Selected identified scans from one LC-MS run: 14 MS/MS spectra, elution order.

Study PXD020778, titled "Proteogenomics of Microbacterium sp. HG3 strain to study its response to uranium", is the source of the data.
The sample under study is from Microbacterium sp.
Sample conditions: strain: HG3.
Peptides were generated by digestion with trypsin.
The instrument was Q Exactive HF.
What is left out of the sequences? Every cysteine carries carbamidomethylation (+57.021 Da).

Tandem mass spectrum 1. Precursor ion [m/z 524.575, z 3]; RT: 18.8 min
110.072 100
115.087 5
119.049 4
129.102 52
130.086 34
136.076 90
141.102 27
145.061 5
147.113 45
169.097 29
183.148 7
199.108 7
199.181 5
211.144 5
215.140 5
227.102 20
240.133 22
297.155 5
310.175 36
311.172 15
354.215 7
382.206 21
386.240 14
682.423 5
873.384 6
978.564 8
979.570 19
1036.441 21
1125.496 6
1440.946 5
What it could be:
* HSFRTDEYPEYK	0.90
Elemental formula: C71H98N18O23 | Calculated monoisotopic mass: 1570.7052 Da | Residues the ladder does not order: H1-E7, P9-E10
Peak identities:
110.072	imm H
129.102	y1-H2O
130.086	y1-NH3
136.076	imm Y
147.113	y1
199.108	int. PE-CO
227.102	int. PE
310.175	y2
873.384	b7
1036.441	b8

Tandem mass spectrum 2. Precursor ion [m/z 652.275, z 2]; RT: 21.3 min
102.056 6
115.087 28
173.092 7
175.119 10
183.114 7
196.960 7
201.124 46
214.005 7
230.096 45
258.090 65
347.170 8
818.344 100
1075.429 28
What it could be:
* EVPCPVCDGDR	0.90
Elemental formula: C51H82N16O20S2 | Calculated monoisotopic mass: 1302.5333 Da | Residues the ladder does not order: E1-V2, P3-C4, P5-D8, G9-D10
Peak identities:
102.056	a1
175.119	y1
201.124	a2
230.096	int. PC-CO
258.090	int. PC
347.170	y3
818.344	y7
1075.429	y9

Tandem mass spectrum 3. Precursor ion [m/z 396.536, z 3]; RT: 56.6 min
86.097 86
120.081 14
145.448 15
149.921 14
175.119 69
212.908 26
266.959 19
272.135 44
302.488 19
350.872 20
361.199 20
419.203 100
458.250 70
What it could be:
* DRFPVDPWR	0.99
Elemental formula: C55H78N16O14 | Calculated monoisotopic mass: 1186.5883 Da | Residues the ladder does not order: D1-R2, P4-D6
Peak identities:
120.081	imm F
175.119	y1
272.135	b2
361.199	y2
419.203	b3
458.250	y3

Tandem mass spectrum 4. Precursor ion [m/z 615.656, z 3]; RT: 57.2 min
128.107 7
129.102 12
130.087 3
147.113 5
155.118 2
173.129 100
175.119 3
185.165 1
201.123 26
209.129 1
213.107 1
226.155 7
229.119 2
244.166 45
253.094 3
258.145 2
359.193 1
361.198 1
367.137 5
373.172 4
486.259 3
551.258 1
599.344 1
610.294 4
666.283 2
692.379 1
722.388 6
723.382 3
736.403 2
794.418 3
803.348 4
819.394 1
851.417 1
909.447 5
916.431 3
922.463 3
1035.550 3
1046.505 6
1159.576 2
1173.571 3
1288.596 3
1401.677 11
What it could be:
* TVLDSGLLHDAIGGHDPK	0.99
Elemental formula: C80H129N23O27 | Calculated monoisotopic mass: 1843.9428 Da | Residues the ladder does not order: T1-V2, L3-L7, G13-H15
Peak identities:
129.102	y1-H2O
130.087	y1-NH3
147.113	y1
173.129	a2
201.123	b2
226.155	y2-H2O
229.119	int. LD
244.166	y2
253.094	int. HD
258.145	int. SGL
359.193	y3
367.137	int. GGHD
373.172	int. LDSG
610.294	y6
723.382	y7
794.418	y8
909.447	y9
1046.505	y10
1159.576	y11

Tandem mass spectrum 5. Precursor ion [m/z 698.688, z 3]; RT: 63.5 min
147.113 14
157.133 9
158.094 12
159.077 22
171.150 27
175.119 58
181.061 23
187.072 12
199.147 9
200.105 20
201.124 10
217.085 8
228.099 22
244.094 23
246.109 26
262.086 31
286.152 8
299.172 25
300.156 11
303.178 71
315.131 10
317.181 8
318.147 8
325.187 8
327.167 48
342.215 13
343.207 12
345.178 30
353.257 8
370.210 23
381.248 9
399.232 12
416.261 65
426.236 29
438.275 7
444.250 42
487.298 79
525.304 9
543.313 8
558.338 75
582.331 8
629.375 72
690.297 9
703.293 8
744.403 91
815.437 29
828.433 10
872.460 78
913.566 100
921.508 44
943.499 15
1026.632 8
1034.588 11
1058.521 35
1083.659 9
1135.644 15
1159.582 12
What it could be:
* TGSVVVGYTATDAGADAAALGAR	0.99
Elemental formula: C88H144N26O33 | Calculated monoisotopic mass: 2093.0389 Da | Residues the ladder does not order: T1-G2, G7-A10, G21-A22
Peak identities:
158.094	y1-NH3
159.077	b2
171.150	int. VV-CO
175.119	y1
187.072	int. DA
199.147	int. VV
200.105	int. AGA
217.085	int. TD
228.099	b3-H2O
244.094	int. DAG
246.109	b3
286.152	y3-NH3
303.178	y3
315.131	int. DAGA
317.181	a4
327.167	b4-H2O
345.178	b4
399.232	y4-NH3
416.261	y4
426.236	b5-H2O
444.250	b5
487.298	y5
525.304	b6-H2O
543.313	b6
558.338	y6
582.331	b7-H2O
629.375	y7
744.403	y8
815.437	y9
872.460	y10
943.499	y11
1058.521	y12
1159.582	y13

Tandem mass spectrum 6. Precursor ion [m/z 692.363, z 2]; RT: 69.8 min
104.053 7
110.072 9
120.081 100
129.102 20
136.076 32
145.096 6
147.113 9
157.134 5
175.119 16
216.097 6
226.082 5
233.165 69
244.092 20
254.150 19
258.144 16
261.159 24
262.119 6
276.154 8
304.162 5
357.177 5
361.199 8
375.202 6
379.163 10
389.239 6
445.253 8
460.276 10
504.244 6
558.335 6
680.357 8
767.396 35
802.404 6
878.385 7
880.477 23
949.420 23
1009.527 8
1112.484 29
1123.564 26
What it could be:
* LFNELSGYAIEK	0.99
Elemental formula: C64H98N14O20 | Calculated monoisotopic mass: 1382.7082 Da | Residues the ladder does not order: L1-F2, G7-Y8
Peak identities:
120.081	imm F
129.102	y1-H2O
136.076	imm Y
147.113	y1
216.097	int. NE-CO
226.082	int. NE-H2O
233.165	a2
244.092	int. NE
258.144	y2-H2O
261.159	b2
262.119	int. FN
276.154	y2
357.177	int. NEL
375.202	b3
379.163	int. SGYA
389.239	y3
460.276	y4
504.244	b4
680.357	y6
767.396	y7
880.477	y8
1009.527	y9
1123.564	y10

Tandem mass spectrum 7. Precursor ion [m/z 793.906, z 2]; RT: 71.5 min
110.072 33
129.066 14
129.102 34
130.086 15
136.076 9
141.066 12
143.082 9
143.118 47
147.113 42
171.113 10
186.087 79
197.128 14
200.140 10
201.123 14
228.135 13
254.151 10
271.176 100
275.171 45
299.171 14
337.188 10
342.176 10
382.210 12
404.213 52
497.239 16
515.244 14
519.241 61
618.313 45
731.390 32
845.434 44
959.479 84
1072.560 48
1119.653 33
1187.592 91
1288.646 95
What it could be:
* AGGLTDLNNLVDEGAK	0.99
Elemental formula: C66H111N19O26 | Calculated monoisotopic mass: 1585.7948 Da | Residues the ladder does not order: A1-G2, G14-A15
Peak identities:
129.066	b2
129.102	y1-H2O
130.086	y1-NH3
143.118	int. GL-CO
147.113	y1
171.113	int. GL
186.087	b3
200.140	y2-H2O
201.123	y2-NH3
228.135	int. LN
271.176	a4
275.171	y3
299.171	b4
342.176	int. LNN
382.210	b5-H2O
404.213	y4
497.239	b6-H2O
515.244	b6
519.241	y5
618.313	y6
731.390	y7
845.434	y8
959.479	y9
1072.560	y10
1187.592	y11
1288.646	y12

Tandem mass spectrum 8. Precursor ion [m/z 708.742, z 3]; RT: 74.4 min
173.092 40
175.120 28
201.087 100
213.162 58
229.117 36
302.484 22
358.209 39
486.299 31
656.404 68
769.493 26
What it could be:
* AELANEPFKLELIGLKGPGK	0.90
Elemental formula: C98H162N24O28 | Calculated monoisotopic mass: 2123.1990 Da | Residues the ladder does not order: A1-E2, L3-L12, G14-L15, G17-K20
Peak identities:
173.092	a2
201.087	b2
358.209	y4
486.299	y5
656.404	y7
769.493	y8

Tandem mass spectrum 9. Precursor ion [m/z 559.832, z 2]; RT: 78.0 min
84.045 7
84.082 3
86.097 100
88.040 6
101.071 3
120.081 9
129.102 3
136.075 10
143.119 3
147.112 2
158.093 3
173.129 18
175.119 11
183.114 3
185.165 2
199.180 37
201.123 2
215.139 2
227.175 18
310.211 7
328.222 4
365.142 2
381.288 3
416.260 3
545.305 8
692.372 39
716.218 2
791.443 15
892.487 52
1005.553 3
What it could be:
* LLTVFEQLR	0.99
Elemental formula: C52H87N13O14 | Calculated monoisotopic mass: 1117.6495 Da | Residues the ladder does not order: Q7-L8
Peak identities:
84.045	imm E-H2O
86.097	imm L/I
101.071	imm Q
120.081	imm F
158.093	y1-NH3
173.129	int. TV-CO
175.119	y1
183.114	int. TV-H2O
199.180	a2
201.123	int. TV
215.139	int. LT
227.175	b2
310.211	b3-H2O
328.222	b3
416.260	y3
545.305	y4
692.372	y5
791.443	y6
892.487	y7

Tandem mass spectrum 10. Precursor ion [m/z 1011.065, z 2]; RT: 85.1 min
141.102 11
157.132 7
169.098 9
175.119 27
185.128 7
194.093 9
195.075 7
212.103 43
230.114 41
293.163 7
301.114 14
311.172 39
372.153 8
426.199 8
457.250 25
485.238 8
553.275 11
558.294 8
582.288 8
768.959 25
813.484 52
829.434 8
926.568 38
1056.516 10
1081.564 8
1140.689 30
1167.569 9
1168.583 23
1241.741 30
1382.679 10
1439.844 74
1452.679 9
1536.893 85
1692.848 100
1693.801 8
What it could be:
* LAGENPPTTTILPTELVVR	0.90
Elemental formula: C90H153N23O29 | Calculated monoisotopic mass: 2020.1205 Da | Residues the ladder does not order: L1-A2, G3-N5, P7-T8, T10-I11, P13-V18
Peak identities:
157.132	a2
175.119	y1
185.128	b2
212.103	int. NP
301.114	int. GEN
372.153	int. AGEN
485.238	b5
582.288	b6
768.959	y14(2+)
813.484	y7
926.568	y8
1140.689	y10
1241.741	y11
1439.844	y13
1536.893	y14

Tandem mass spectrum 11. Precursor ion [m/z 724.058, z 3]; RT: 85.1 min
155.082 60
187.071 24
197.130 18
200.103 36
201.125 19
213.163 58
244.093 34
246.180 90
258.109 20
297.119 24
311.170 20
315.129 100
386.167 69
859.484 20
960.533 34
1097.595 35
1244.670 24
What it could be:
* AGADAVLAASVFHTGALTVGDVK	0.90
Elemental formula: C96H156N26O31 | Calculated monoisotopic mass: 2169.1430 Da | Residues the ladder does not order: A1-A3, V6-V11, G15-D21, V22-K23
Peak identities:
187.071	int. AD
200.103	b3
201.125	int. TV
244.093	int. GAD
246.180	y2
258.109	int. ADA
297.119	b4-H2O
315.129	b4
386.167	b5
859.484	y9
960.533	y10
1097.595	y11
1244.670	y12

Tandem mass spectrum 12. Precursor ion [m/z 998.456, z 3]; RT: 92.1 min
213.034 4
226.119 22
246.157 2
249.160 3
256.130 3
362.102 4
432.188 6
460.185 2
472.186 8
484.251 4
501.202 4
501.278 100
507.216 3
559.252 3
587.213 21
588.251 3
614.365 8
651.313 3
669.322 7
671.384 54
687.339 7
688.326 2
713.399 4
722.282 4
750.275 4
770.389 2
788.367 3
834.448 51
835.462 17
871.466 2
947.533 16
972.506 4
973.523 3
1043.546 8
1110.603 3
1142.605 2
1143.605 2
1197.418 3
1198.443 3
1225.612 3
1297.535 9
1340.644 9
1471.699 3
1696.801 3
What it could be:
* GVGDSTAVTCYDAPQMDDYLYGIPSAAR	0.90
Elemental formula: C128H193N33O46S2 | Calculated monoisotopic mass: 2992.3219 Da | Residues the ladder does not order: G1-V8, C10-A13, P14-Q15, P24-A26, A27-R28
Peak identities:
226.119	int. PQ
246.157	y2
256.130	int. PSA
362.102	int. MDD
472.186	int. PQMD
484.251	y5-NH3
501.278	y5
587.213	int. PQMDD
614.365	y6
669.322	b8-H2O
671.384	y7
687.339	b8
750.275	int. PQMDDY
788.367	b9
834.448	y8
947.533	y9
1110.603	y10
1225.612	y11
1297.535	b13
1340.644	y12
1471.699	y13
1696.801	y15

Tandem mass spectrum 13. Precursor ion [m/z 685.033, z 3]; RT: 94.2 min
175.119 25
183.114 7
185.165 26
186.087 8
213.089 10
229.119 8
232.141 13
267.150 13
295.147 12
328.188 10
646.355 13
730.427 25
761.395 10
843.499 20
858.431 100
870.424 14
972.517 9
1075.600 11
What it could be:
* LVDLADAGDIVLPDGEVVSR	0.90
Elemental formula: C89H149N23O32 | Calculated monoisotopic mass: 2052.0739 Da | Residues the ladder does not order: L1-D3, L4-D9, I10-L12, P13-D14, G15-S19
Peak identities:
175.119	y1
185.165	a2
213.089	int. PD
229.119	int. DL
328.188	b3
646.355	y6
858.431	y8
870.424	b9

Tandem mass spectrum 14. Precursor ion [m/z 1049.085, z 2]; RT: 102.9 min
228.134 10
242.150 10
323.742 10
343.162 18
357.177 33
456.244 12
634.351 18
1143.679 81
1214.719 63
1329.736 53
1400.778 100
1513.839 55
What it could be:
* GAVDLQIADAPTVLVLSTTGR	0.90
Elemental formula: C91H157N25O31 | Calculated monoisotopic mass: 2096.1477 Da | Residues the ladder does not order: G1-V3, P11-V15, L16-R21
Peak identities:
228.134	b3
242.150	int. LQ
343.162	b4
357.177	int. DLQ
456.244	b5
634.351	y6
1143.679	y11
1214.719	y12
1329.736	y13
1400.778	y14
1513.839	y15